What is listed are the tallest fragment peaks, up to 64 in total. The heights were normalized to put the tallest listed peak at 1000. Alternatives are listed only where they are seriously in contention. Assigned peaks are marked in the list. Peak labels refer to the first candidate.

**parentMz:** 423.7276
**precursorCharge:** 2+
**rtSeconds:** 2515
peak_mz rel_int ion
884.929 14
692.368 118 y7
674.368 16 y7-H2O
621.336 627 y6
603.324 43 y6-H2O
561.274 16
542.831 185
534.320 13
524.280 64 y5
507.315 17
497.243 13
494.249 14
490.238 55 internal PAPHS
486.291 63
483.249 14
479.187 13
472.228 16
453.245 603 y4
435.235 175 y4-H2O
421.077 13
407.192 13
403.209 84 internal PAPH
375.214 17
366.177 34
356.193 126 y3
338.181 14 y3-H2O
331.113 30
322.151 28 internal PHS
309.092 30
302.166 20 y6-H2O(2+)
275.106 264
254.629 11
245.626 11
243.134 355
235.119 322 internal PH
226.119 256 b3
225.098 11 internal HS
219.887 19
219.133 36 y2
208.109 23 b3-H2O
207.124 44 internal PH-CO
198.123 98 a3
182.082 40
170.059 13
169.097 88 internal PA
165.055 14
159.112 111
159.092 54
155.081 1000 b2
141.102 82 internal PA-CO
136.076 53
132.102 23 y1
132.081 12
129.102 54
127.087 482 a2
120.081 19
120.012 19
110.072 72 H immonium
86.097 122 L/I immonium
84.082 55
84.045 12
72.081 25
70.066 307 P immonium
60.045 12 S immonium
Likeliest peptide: GPAPAPHSL
Probability correct: 0.99
Precursor mass error: +1.3 ppm | Intensity explained: 75% | Cleavages seen: 7 of 8 | Organism: Homo sapiens | Precursor neutral mass: 845.441 Da

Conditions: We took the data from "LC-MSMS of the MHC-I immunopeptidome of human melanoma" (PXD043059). Organism(s): Homo sapiens. Experimental condition: extract: MHC class I immunoprecipitated peptides. These peptides were analyzed without prior protease digestion. Acquisition was done on orbitrap.